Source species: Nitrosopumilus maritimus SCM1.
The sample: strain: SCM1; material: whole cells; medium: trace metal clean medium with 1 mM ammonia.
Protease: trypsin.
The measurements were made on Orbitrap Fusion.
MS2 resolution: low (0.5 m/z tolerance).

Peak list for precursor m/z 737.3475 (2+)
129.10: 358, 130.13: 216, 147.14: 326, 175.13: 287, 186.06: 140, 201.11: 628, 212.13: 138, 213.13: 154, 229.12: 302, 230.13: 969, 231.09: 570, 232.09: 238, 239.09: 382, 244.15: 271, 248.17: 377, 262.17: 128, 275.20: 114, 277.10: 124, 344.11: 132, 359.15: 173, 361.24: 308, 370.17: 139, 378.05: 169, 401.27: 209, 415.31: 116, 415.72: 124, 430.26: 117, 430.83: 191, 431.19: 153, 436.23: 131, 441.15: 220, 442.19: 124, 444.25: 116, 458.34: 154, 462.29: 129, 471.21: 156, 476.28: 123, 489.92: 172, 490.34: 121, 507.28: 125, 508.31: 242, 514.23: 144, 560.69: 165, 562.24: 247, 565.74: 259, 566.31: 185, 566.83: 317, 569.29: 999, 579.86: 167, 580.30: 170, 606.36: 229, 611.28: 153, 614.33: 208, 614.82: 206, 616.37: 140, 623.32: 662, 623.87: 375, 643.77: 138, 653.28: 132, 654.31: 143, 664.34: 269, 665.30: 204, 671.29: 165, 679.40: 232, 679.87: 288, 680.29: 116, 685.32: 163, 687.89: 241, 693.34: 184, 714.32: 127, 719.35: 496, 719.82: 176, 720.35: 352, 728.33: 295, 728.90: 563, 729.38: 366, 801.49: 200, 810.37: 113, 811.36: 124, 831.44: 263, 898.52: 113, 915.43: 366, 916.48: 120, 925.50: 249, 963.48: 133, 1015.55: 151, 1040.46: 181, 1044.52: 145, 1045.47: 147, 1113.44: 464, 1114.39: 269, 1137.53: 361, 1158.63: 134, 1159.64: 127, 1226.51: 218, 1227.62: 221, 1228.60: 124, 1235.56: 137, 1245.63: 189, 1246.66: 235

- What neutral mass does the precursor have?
  From (m/z − 1.00728) × 2 we get 1472.680 Da.

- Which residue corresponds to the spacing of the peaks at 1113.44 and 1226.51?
  For a gap of 113.07, the match is leucine or isoleucine (L/I), with residue mass 113.08.

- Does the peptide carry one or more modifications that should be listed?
  No reportable modification.

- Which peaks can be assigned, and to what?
  - 147.14: y1 +K
- 248.17: y2 +T
- 361.24: y3 +L
- 476.28: y4 +D
- 664.34: y6 +ST
- 801.49: y7 +H
- 401.27: y7^2
- 915.43: y8 +N
- 1044.52: y9 +E
- 1158.63: y10 +N
- 579.86: y10^2
- 1245.63: y11 +S
- 623.32: y11^2
- 679.87: y12^2 +L
- 229.12: b2 +DL
- 430.26: b4 +SN
- 810.37: b7 +ENH
- 1113.44: b10 +STD
- 1226.51: b11 +L
- 129.10: y1-H2O
- 201.11: a2
- 458.34: y8^2 or y4-H2O
- 728.33: p-H2O^2
- 916.48: y8+i
- 1114.39: b10+i

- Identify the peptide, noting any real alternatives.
  DLSNENHSTDLTK (prob. 99%)

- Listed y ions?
  y1, y2, y3, y4, y6, y7, y8, y9, y10, y11 and y12.

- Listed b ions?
  b2, b4, b7, b10 and b11.